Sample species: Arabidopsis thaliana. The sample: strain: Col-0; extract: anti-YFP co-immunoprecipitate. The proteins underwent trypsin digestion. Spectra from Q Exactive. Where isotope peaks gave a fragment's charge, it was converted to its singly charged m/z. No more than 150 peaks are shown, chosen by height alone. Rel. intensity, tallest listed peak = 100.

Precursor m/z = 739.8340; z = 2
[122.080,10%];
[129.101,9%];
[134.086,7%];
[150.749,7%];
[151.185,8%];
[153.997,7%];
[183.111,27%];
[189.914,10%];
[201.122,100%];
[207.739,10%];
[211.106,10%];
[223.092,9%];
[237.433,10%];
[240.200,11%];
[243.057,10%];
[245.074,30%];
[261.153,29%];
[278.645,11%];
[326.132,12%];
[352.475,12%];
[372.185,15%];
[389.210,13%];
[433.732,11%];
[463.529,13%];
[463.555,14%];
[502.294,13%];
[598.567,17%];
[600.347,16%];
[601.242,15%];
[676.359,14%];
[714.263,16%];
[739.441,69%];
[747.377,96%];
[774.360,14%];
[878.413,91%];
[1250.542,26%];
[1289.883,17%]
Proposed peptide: EVDEQMMNIQNK, almost certain, 99%
Formula: C59H99N17O23S2; Calculated mass: 1477.6541 Da; Cleavages seen: 6 of 11; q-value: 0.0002; Precursor neutral mass: 1477.653 Da; Residues whose order the peaks leave open: E1-V2, D3-Q5, M7-N8, N11-K12
Assigned peaks:
261.153 y(2)
389.210 y(3)
502.294 y(4)
747.377 y(6)
878.413 y(7)
1250.542 y(10)
601.242 b(5)
129.101 y(1)-H2O
372.185 y(3)-NH3
211.106 b(2)-H2O
326.132 b(3)-H2O
714.263 b(6)-H2O
201.122 a(2)
245.074 int(DE)